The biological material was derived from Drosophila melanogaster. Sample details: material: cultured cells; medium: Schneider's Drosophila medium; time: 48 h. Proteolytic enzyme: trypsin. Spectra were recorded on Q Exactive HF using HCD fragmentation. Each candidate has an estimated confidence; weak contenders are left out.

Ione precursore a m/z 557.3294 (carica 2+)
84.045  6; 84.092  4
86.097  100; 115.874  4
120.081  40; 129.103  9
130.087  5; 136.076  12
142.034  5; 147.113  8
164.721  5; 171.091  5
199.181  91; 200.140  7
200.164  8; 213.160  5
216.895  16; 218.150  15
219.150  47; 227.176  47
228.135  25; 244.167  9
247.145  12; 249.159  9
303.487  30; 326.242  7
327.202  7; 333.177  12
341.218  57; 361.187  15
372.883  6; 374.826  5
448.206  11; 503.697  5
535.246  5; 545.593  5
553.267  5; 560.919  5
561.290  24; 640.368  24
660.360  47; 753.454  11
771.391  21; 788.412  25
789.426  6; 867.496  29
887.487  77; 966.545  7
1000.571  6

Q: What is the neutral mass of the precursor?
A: A neutral mass of 1112.644 Da follows from (m/z − 1.00728) × 2.

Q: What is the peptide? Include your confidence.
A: LIVQVLDDAK
Confidence in the match: almost certain, 99%
Could also be: none

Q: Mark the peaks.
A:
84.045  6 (imm Q-NH3); 84.092  4 (unknown)
86.097  100 (imm L/I); 115.874  4 (unknown)
120.081  40 (unknown); 129.103  9 (y1-H2O)
130.087  5 (y1-NH3); 136.076  12 (unknown)
142.034  5 (unknown); 147.113  8 (y1)
164.721  5 (unknown); 171.091  5 (unknown)
199.181  91 (a2); 200.140  7 (y2-H2O)
200.164  8 (unknown); 213.160  5 (internal-IV)
216.895  16 (unknown); 218.150  15 (y2)
219.150  47 (unknown); 227.176  47 (b2)
228.135  25 (internal-VQ); 244.167  9 (unknown)
247.145  12 (unknown); 249.159  9 (unknown)
303.487  30 (unknown); 326.242  7 (b3)
327.202  7 (internal-VQV); 333.177  12 (y3)
341.218  57 (unknown); 361.187  15 (unknown)
372.883  6 (unknown); 374.826  5 (unknown)
448.206  11 (y4); 503.697  5 (unknown)
535.246  5 (unknown); 545.593  5 (unknown)
553.267  5 (unknown); 560.919  5 (unknown)
561.290  24 (y5); 640.368  24 (unknown)
660.360  47 (y6); 753.454  11 (unknown)
771.391  21 (y7-NH3); 788.412  25 (y7)
789.426  6 (unknown); 867.496  29 (unknown)
887.487  77 (y8); 966.545  7 (unknown)
1000.571  6 (y9)
Probable co-eluting peptide: FVNLGIEPPK [z=2] - y2 244.167, b2 247.145, y3 341.218, b3 361.187, y6 640.368, y7 753.454, y8 867.496